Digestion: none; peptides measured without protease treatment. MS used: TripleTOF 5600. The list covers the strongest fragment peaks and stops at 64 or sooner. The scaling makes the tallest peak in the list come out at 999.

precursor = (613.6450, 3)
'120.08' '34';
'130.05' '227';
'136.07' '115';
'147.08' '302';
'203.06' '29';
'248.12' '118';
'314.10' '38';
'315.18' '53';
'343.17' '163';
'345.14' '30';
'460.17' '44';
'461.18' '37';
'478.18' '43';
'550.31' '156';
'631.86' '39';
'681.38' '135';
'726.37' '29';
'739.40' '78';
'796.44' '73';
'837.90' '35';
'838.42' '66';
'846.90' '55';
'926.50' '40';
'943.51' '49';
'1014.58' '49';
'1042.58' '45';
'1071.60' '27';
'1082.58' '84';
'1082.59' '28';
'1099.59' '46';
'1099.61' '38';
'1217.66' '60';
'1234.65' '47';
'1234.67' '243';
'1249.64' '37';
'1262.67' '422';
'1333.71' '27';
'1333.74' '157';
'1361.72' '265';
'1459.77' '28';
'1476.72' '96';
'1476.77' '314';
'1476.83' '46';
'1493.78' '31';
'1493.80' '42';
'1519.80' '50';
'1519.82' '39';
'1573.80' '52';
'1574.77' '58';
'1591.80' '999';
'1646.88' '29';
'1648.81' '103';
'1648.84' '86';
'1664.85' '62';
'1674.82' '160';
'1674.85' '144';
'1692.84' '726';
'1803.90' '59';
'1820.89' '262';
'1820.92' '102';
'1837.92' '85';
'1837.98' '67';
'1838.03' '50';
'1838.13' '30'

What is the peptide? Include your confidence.
- RGEPRFISVGYVDDTQ (prob. 99%)

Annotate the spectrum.
Imm-F 120.08
y1-NH3 130.05
Imm-Y 136.07
y1 147.08
y2 248.12
a3 315.18
b3 343.17
y3-H2O 345.14
y4-H2O 460.17
y4 478.18
b10++ 550.31
b12++ 681.38
b6-NH3 726.37
b15-H2O++ 837.90
b15-NH3++ 838.42
b8-NH3 926.50
b8 943.51
a9 1014.58
b9 1042.58
a10 1071.60
b10-NH3 1082.58
b10 1099.59
a11 1234.67
b11 1262.67
a12 1333.74
b12 1361.72
b13-NH3 1459.77
b13 1476.77
b14-H2O 1573.80
b14-NH3 1574.77
b14 1591.80
a15 1664.85
b15-H2O 1674.82
b15 1692.84

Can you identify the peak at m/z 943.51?
The peak at m/z 943.51 comes from b8, that is, the first 8 residues (RGEPRFIS), charge 1+.